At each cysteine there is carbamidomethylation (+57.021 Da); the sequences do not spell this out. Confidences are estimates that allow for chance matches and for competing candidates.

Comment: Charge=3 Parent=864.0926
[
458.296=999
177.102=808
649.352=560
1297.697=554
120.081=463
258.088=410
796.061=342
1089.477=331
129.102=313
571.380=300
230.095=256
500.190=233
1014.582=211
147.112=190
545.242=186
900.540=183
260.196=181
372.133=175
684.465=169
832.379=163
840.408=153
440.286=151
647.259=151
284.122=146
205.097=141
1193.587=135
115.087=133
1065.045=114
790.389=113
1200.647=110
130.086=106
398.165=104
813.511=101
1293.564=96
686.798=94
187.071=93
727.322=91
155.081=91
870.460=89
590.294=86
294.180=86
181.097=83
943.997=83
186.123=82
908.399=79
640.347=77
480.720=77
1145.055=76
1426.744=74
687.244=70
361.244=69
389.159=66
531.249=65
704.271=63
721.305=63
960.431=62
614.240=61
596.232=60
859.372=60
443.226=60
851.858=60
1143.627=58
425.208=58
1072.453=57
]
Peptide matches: {"GFPCNQFGKQEPGENSEILPTLK": 0.99}
Molecular formula: C114H176N30O37S | Precursor mass error: +1.0 ppm | Bonds covered: 18 of 22 | Protein match: Glutathione peroxidase 3 (GPX3, P22352) | Location: 98-120 | Precursor neutral mass: 2589.256 Da | Order not fixed by the main ion series: G1-F2, N5-Q6, G8-Q10
What each peak is: 120.081 imm(F), 129.102 y(1)-H2O, 130.086 y(1)-NH3, 147.112 y(1), 155.081 int. PG, 177.102 a(2), 186.123 int. GK, 187.071 int. GE, 205.097 b(2), 230.095 int. PC-CO, 258.088 int. PC, 260.196 y(2), 284.122 int. EPG, 361.244 y(3), 372.133 int. PCN, 398.165 int. PGEN, 440.286 y(4)-H2O, 443.226 int. GKQE, 458.296 y(4), 500.190 int. PCNQ, 571.380 y(5), 614.240 int. PGENSE, 640.347 y(12)-H2O^2, 647.259 int. PCNQF, 649.352 y(12)^2, 684.465 y(6), 796.061 y(21)^3, 813.511 y(7), 870.460 y(16)^2, 900.540 y(8), 943.997 y(17)^2, 1014.582 y(9), 1065.045 y(19)^2, 1143.627 y(10), 1145.055 y(20)^2, 1193.587 y(21)^2, 1200.647 y(11), 1293.564 b(11), 1297.697 y(12), 1426.744 y(13)

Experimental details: The origin of the sample is Homo sapiens. Experimental condition: material: urine; clinical group: healthy; extract: protein fraction (ultrafiltration retentate, digested); fraction: fraction 6; method: LC-MS/MS, Q Exactive. Fragmentation type: HCD.